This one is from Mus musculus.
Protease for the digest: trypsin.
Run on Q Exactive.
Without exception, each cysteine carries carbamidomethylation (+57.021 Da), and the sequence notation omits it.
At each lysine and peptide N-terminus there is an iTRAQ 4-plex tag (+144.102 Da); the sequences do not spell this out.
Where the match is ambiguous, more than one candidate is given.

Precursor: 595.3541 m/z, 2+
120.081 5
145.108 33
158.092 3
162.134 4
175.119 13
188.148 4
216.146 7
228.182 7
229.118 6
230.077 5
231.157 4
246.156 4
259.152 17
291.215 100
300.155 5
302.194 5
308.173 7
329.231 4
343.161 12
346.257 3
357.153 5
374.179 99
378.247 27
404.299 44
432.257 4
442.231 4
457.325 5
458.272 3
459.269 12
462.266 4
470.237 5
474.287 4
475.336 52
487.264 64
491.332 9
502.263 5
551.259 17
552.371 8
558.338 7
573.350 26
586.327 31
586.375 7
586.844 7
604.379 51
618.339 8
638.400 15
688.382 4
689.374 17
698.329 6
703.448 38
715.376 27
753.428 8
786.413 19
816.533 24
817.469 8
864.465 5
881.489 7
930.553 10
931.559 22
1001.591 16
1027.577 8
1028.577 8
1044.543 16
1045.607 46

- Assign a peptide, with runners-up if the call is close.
  #1 NDLVEALK | confident

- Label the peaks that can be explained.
  291.215 y(1); 404.299 y(2); 475.336 y(3); 604.379 y(4); 703.448 y(5); 816.533 y(6); 931.559 y(7); 259.152 b(1); 374.179 b(2); 487.264 b(3); 586.327 b(4); 715.376 b(5); 786.413 b(6); 457.325 y(3)-H2O; 357.153 b(2)-NH3; 470.237 b(3)-NH3; 881.489 b(7)-H2O; 231.157 a(1); 459.269 a(3); 558.338 a(4); 586.844 prec-NH3++; 229.118 int(DL); 300.155 int(VEA); 145.108 tag ion